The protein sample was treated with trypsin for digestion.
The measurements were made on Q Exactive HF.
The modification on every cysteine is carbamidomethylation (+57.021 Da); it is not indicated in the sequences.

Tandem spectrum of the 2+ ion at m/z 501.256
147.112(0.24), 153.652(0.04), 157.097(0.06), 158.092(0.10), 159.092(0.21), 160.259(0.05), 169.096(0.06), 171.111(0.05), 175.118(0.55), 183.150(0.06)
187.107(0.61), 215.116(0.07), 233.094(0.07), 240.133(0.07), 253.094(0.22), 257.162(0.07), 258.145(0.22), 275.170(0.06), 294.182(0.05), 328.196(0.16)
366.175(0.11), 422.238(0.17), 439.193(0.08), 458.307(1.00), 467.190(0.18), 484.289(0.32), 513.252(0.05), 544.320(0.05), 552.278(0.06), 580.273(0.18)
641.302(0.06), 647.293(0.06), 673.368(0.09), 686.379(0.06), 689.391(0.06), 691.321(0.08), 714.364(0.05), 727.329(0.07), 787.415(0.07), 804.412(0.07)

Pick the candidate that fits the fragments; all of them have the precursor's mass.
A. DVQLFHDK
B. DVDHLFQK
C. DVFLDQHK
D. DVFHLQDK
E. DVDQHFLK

Answer: B, DVDHLFQK.

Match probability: 0.99
Ions assigned: 147.11 (y1), 187.11 (a2), 257.16 (y2-H2O), 258.15 (y2-NH3), 275.17 (y2), 366.18 (int. DHL), 422.24 (y3), 439.19 (a4), 467.19 (b4), 552.28 (a5), 580.27 (b5), 727.33 (b6), 787.42 (y6)